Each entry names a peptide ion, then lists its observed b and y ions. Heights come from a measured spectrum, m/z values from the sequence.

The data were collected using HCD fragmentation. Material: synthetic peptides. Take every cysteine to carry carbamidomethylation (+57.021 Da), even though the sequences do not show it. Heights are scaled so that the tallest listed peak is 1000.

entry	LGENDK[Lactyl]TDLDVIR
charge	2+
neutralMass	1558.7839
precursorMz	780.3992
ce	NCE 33
171.11 [207] = b2
175.12 [281] = y1
288.20 [175] = y2
300.16 [87] = b3
387.27 [260] = y3
414.20 [32] = b4
502.30 [223] = y4
516.29 [37] = y8²⁺
529.23 [91] = b5
615.38 [321] = y5
730.41 [410] = y6
831.46 [1000] = y7
1031.57 [489] = y8
1146.60 [312] = y9
1260.64 [244] = y10
1389.69 [63] = y11
1446.71 [97] = y12
END

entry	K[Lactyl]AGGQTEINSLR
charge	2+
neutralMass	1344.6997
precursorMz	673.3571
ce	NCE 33
175.12 [104] = y1
272.16 [193] = b2
288.20 [24] = y2
308.16 [8] = b6²⁺
329.18 [126] = b3
375.24 [39] = y3
386.20 [29] = b4
480.76 [11] = y8²⁺
489.28 [115] = y4
514.26 [26] = b5
602.36 [116] = y5
731.40 [130] = y6
832.45 [248] = y7
960.51 [105] = y8
1017.53 [148] = y9
1058.51 [29] = b10
1074.55 [1000] = y10
1145.59 [411] = y11
END

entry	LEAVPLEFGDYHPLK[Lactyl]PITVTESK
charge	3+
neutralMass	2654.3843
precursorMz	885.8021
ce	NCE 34
147.11 [81] = y1
234.14 [156] = y2
243.13 [1000] = b2
314.17 [857] = b3
363.19 [35] = y3
413.24 [54] = b4
464.24 [171] = y4
537.81 [26] = y9²⁺
563.30 [58] = y5
642.87 [31] = y11²⁺
664.35 [104] = y6
777.44 [22] = y7
792.94 [20] = y13²⁺
874.49 [371] = y8
878.96 [33] = y15²⁺
952.49 [67] = y16²⁺
1017.01 [89] = y17²⁺
1073.56 [43] = y18²⁺
1074.60 [112] = y9
1122.08 [248] = y19²⁺
1284.74 [437] = y11
1371.66 [28] = b12
1421.80 [70] = y12
1584.86 [25] = y13
1756.91 [25] = y15
END